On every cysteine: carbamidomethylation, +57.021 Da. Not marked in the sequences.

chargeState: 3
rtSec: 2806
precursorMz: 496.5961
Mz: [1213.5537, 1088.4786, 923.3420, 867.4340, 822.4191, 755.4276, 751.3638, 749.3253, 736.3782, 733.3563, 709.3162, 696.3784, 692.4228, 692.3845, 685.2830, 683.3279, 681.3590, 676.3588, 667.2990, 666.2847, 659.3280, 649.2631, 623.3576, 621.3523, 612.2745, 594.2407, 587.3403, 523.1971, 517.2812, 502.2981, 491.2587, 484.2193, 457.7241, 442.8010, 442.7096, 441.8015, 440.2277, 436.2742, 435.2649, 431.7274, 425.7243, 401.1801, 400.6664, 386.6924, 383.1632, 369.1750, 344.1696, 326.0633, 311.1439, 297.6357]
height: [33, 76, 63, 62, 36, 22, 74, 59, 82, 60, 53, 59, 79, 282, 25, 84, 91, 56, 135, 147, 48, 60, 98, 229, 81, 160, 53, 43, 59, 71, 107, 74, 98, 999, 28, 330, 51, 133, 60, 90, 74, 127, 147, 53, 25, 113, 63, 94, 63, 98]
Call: QDRPDAIAWFLR
Conf.: high, 90%
Chemical formula: C68H102N20O18 | Monoisotopic mass: 1486.7681 Da | Precursor error: -1.1 ppm | Explained intensity: 17% | Bond coverage: 3 of 11 | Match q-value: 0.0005
Fragment matches: 297.6357 b5-H2O++; 612.2745 b5; 621.3523 y4; 666.2847 b6-NH3; 692.3845 y5; 867.4340 b8

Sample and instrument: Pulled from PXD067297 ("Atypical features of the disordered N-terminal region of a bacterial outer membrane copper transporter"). The sample was taken from Caulobacter vibrioides NA1000. Enzymatic digestion was performed using trypsin. Spectra were acquired on timsTOF Pro.